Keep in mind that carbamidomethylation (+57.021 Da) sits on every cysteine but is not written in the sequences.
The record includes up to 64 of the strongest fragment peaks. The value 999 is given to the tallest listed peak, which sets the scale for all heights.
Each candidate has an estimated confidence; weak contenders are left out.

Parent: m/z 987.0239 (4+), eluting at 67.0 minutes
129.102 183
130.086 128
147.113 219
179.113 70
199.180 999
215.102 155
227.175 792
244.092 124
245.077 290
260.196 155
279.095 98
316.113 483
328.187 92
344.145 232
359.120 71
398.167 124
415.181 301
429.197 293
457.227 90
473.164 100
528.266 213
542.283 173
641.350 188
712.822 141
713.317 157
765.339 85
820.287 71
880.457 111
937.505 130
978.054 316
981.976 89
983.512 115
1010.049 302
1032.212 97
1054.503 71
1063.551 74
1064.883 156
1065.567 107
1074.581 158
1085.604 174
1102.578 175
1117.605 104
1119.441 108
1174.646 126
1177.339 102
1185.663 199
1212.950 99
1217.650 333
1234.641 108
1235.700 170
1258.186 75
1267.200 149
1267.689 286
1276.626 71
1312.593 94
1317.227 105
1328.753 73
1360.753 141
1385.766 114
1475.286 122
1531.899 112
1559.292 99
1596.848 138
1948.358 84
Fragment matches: 129.102 [y1-H2O], 130.086 [y1-NH3], 147.113 [y1], 199.180 [a2], 227.175 [b2], 260.196 [y2], 316.113 [int(DEA)], 328.187 [int(IVD)], 344.145 [int(VDE)], 359.120 [int(NED)], 415.181 [int(VDEA)], 429.197 [int(DEAI)], 457.227 [int(IVDE)], 473.164 [int(NEDN)], 641.350 [b6], 978.054 [y17-CH4SO²⁺], 983.512 [y26³⁺], 1010.049 [y17²⁺], 1065.567 [y18-NH3²⁺], 1085.604 [y19-CH4SO²⁺], 1117.605 [y19²⁺], 1185.663 [y21-CH4SO²⁺], 1217.650 [y21²⁺], 1258.186 [y22-H2O²⁺], 1267.200 [y22²⁺], 1531.899 [y13]
Best candidate: LIVDEAINEDNSVVSLSQPKM[Oxidation]DELQLFRGDTVLLK (prob. 90%)
Modifications: oxidation on M21 | Mass error: +5.4 ppm | Bond coverage: 10 of 34 | From protein: Transitional endoplasmic reticulum ATPase (VCP, P55072) | Location: 26-60 | Taxon: Homo sapiens

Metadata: Sample species: Homo sapiens. Sample details: clinical group: histologically normal; time: fetal; material: ovary; extract: basic reversed-phase peptide fractionation; method: basic reversed-phase fractionation, LTQ Orbitrap Elite; fraction: 13. The protease used was trypsin. Which fragmentation method? HCD.